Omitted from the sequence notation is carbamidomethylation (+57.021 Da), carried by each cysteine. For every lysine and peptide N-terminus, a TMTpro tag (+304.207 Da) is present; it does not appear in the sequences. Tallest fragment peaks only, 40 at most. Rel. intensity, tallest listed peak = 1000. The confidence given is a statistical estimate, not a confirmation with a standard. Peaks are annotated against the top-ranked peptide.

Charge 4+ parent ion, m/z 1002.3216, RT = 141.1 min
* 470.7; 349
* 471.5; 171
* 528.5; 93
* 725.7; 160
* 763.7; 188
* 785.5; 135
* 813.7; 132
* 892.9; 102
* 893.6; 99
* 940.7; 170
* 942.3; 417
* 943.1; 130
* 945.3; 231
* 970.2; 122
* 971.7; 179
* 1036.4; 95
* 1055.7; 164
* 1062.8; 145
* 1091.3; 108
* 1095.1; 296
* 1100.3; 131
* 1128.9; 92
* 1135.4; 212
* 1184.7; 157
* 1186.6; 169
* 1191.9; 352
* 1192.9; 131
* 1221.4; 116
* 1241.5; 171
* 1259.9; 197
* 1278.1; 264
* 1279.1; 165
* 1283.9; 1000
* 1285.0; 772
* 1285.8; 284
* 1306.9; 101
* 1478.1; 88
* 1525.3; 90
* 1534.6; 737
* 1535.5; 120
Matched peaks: [(940.7, "y_3 +GKK"), (470.7, "y_3++"), (1055.7, "y_4 +N(+0.98)"), (528.5, "y_4++"), (1184.7, "y_5 +E"), (1283.9, "y_6 +V"), (1062.8, "y_14++"), (892.9, "b_11++"), (942.3, "b_12++ +V"), (1135.4, "b_16++"), (1191.9, "b_17++ +I"), (763.7, "b_9++ or y_8++"), (1241.5, "y_17++ or b_18++"), (1285.0, "y_6 isotope")]
Best hit: SGFEPASLKEEVGEEAIVELVEN(+0.98)GKK (confidence 98%)
Mods: deamidation on N23; Calculated monoisotopic mass: 4005.2304 Da; Share of listed intensity explained: 49%; Bonds covered: 8 of 25; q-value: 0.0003; Species: Homo sapiens; Observed mass: 4005.257 Da; Residues the ladder does not order: S1-E11, G13-A16, V18-L20, G24-K26

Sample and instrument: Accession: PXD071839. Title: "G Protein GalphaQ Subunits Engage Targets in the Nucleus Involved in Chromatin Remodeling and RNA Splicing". Material from Homo sapiens was analysed. Recorded for this sample: strain: HEK293A; material: cells; extract: streptavidin pulldown of biotinylated proteins; multiplexed conditions: Galphaq(Q209L)-TurboID, Galphaq(wild type)-TurboID, TurboID-CaaX control. The proteins had been digested by trypsin. Fragmentation by CID; spectra measured on Orbitrap Fusion. Expect fragment mass errors of up to 0.5 m/z.